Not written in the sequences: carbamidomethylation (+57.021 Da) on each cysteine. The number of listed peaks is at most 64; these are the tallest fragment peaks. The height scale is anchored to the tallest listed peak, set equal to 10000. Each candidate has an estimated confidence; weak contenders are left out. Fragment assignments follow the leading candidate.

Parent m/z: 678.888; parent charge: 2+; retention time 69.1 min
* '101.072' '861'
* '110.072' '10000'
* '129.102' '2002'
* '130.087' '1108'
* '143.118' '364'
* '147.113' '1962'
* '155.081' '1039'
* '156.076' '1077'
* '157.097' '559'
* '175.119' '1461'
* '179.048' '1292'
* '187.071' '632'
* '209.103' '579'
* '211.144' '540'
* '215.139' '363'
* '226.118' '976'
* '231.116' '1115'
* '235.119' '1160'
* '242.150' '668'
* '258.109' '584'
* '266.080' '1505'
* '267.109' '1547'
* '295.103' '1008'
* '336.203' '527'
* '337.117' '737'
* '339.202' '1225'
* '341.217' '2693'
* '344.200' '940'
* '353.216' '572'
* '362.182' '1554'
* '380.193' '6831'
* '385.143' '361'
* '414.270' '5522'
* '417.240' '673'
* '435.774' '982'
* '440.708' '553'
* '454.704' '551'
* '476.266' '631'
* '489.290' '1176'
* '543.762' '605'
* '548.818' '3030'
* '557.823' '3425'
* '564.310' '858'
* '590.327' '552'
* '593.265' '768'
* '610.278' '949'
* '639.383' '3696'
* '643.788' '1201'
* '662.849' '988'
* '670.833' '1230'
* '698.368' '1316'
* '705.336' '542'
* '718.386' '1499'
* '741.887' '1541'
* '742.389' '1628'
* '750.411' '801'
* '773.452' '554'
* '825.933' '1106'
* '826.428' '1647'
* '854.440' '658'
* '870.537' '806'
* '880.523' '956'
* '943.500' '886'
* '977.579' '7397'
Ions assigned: 110.07: immonium H; 977.58: y9; 380.19: b3; 414.27: y4; 639.38: y6; 557.82: y10++; 129.10: y1-H2O; 147.11: y1; 362.18: b3-H2O; 267.11: internal EH; 718.39: b6; 339.20: internal PLQ; 489.29: y9++; 235.12: internal HP; 130.09: y1-NH3; 155.08: internal PG; 226.12: internal QP; 880.52: y8; 943.50: b8; 101.07: immonium Q; 564.31: internal PLQPQ; 750.41: y7-NH3; 242.15: internal LQ; 590.33: b5; 211.14: internal PL; 215.14: a2
Proposed sequence: IEHPLQPQPGLK, probability 0.99
Share of listed intensity explained: 61%; Protein match: Nesprin-1 (SYNE1, Q8NF91); Neutral mass: 1355.761 Da; Stretches of unproven order: I1-E2, P7-Q8, P9-L11

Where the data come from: The biological material was derived from Homo sapiens. Sample conditions: material: peripheral blood mononuclear cell nuclear extract; treatment: none (nuclear proteome); extract: nuclear extract, FASP digest; method: label-free, SAX fractionation; fraction: SAX pH 11. For digestion, trypsin was used. Fragmentation type: HCD.